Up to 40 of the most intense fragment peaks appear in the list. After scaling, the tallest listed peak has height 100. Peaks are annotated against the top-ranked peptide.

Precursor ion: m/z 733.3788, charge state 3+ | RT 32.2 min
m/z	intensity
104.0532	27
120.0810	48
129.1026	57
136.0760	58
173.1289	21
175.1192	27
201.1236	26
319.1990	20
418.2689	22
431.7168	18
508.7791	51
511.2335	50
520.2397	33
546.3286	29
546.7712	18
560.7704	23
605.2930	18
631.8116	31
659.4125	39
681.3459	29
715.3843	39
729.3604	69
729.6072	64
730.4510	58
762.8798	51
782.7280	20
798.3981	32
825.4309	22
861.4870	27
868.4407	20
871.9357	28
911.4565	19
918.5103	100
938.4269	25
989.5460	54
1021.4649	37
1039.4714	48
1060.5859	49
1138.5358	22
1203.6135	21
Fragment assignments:
y3 +TAK	319.1990
y4 +V	418.2689
y5 +Q	546.3286
y6 +I	659.4125
y7 +A	730.4510
y8 +M	861.4870
y9 +G	918.5103
y10 +A	989.5460
y11 +A	1060.5859
y16(2+)	798.3981
b8	938.4269
b9 +T	1039.4714
b9(2+)	520.2397
b10 +V	1138.5358
b11(2+) +A	605.2930
y1-H2O	129.1026
y2-NH3	201.1236
b9-H2O	1021.4649
b9-H2O(2+)	511.2335
b10-H2O(2+)	560.7704
b12-H2O(2+)	631.8116
imm. M	104.0532
imm. F	120.0810
Sequence: FAIRDM(+15.99)GMTVAAGMAIQVTAK (moderate); alternatively FAIRDMGM(+15.99)TVAAGMAIQVTAK (very low)
From protein: Elongation factor 1-alpha (tuf, Q6LXI1)
Position in protein: 406-426
Protein's organism: Methanococcus maripaludis

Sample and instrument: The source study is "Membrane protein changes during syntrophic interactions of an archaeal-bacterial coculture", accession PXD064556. Organisms in this study: Nitratidesulfovibrio vulgaris str. Hildenborough and Methanococcus maripaludis S2. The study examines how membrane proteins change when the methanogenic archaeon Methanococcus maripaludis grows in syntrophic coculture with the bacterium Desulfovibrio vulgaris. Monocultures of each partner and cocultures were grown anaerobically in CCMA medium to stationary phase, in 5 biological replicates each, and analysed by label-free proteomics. Sample conditions: treatment: monoculture; material: whole cells; medium: CCMA medium, anaerobic, 37 °C; time: stationary phase. Digested with trypsin. Fragmentation by HCD; spectra measured on Orbitrap Exploris 480.